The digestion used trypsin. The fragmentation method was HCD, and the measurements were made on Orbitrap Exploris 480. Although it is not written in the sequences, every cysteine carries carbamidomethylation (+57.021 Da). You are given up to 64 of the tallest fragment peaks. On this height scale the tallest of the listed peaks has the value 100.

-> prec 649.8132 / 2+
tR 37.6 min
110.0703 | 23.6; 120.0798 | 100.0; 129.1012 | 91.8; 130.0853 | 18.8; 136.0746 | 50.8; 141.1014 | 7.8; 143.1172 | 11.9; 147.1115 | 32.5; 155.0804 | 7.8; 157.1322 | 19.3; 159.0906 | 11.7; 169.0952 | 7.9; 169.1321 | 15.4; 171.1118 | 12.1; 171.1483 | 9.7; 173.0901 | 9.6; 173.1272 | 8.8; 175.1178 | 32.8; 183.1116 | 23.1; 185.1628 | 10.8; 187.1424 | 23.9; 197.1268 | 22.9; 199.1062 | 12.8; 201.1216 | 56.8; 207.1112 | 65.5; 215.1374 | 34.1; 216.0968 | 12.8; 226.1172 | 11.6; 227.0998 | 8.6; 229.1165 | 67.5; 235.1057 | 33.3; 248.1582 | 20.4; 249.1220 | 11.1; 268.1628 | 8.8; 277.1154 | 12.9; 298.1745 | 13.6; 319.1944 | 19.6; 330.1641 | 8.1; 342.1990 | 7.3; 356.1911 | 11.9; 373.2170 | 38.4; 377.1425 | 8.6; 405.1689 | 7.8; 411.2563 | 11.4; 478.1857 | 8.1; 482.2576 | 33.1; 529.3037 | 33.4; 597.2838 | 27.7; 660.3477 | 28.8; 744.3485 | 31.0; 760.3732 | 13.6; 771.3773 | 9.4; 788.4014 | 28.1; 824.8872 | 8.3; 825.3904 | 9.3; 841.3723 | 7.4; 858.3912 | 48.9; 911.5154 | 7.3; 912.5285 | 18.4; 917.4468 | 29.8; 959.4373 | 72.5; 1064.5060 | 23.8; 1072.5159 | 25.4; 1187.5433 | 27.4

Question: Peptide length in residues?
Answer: It contains 11 residues.

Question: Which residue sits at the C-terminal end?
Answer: R, arginine.

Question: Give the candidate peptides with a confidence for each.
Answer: SFFEQMGVPTR - high, 99%

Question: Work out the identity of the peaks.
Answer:
| m/z | ion |
|---|---|
| 120.0798 | imm(F) |
| 207.1112 | a2 |
| 373.2170 | y3 |
| 529.3037 | y5 |
| 235.1057 | b2 |
| 175.1178 | y1 |
| 917.4468 | y8 |
| 660.3477 | y6 |
| 788.4014 | y7 |
| 597.2838 | y10-H2O^2+ |
| 1064.5060 | y9 |
| 298.1745 | internal VPT |
| 356.1911 | y3-NH3 |
| 771.3773 | y7-NH3 |

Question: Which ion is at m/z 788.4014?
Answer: The signal at m/z 788.4014 is annotated y7: the last 7 residues (QMGVPTR), charge 1+.

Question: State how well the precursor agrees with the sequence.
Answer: m/z calculated: 649.8135. Resulting error: -0.5 ppm.

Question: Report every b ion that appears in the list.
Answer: b2.

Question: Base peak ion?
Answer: m/z 120.0798 = imm(F); the immonium ion of phenylalanine.